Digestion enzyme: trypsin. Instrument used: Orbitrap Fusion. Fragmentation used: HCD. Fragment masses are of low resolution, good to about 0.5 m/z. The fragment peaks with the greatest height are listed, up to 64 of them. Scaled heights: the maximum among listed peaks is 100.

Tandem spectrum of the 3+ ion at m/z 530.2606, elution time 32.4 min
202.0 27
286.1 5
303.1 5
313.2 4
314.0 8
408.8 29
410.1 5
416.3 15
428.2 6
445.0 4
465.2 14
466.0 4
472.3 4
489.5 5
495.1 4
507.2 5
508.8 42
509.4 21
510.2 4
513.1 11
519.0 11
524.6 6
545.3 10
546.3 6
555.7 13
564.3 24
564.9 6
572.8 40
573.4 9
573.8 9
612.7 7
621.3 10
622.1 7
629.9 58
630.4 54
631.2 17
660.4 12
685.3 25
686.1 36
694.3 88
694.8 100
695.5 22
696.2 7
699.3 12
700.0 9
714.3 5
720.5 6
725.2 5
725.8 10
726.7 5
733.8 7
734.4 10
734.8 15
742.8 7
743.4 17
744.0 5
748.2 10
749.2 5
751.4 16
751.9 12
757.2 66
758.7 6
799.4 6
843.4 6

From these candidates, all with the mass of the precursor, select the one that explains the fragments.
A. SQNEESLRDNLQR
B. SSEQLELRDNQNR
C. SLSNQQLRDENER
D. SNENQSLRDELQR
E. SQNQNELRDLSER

SNENQSLRDELQR, listed as D.

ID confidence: 99%
Identified fragments:
416.3: y3
545.3: y4
408.8: y6^2
508.8: y8^2
572.8: y9^2
629.9: y10^2
694.8: y11^2
751.4: y12^2
202.0: b2
313.2: b3-18
428.2: b4-17
465.2: b8^2 or y7^2
660.4: y5 or b6